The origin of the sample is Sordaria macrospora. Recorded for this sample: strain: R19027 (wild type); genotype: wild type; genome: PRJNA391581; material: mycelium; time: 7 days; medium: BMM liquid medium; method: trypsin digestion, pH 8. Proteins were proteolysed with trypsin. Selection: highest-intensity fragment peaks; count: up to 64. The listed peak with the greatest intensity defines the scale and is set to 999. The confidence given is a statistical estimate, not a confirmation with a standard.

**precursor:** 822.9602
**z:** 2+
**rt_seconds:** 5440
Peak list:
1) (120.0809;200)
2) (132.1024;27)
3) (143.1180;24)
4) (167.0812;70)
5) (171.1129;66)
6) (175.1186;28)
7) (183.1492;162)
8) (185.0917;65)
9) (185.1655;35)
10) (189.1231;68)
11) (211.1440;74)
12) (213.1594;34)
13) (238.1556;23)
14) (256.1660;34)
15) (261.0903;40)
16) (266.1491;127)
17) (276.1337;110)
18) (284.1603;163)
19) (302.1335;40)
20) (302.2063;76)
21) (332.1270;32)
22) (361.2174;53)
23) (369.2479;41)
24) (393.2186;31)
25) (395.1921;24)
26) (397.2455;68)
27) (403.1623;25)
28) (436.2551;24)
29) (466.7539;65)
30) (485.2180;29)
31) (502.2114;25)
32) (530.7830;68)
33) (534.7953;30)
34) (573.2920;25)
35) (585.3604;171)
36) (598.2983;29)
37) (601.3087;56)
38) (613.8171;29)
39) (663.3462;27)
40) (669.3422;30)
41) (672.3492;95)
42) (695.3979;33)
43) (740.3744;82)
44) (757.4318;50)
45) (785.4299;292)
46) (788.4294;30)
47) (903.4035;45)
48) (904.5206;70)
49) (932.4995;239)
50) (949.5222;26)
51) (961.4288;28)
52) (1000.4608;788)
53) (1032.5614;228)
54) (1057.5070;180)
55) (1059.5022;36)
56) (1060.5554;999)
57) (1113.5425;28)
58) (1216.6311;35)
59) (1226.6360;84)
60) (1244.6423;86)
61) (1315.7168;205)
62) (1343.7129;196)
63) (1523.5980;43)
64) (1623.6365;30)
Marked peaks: 120.0809: immonium F | 132.1024: y1 | 167.0812: internal-PS-H2O | 171.1129: y2-H2O | 185.0917: internal-PS | 185.1655: internal-VL-CO | 189.1231: y2 | 213.1594: internal-VL | 266.1491: internal-PSV-H2O | 276.1337: internal-FQ | 284.1603: internal-PSV | 302.2063: y3 | 393.2186: b7++ | 397.2455: internal-PSVL | 466.7539: b8++ | 530.7830: b9++ | 585.3604: y6 | 601.3087: b5 | 613.8171: b11-H2O++ | 672.3492: b6 | 757.4318: a7 | 785.4299: b7 | 932.4995: b8 | 1032.5614: a9 | 1060.5554: b9 | 1226.6360: b11-H2O | 1244.6423: b11 | 1315.7168: a12 | 1343.7129: b12
Matches:
* FRAPEALFQPSVLGL, 0.99
Mods: none
Precursor error: +1.4 ppm
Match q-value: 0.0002
Observed mass: 1643.906 Da
Cleavage: one end was not made by the enzyme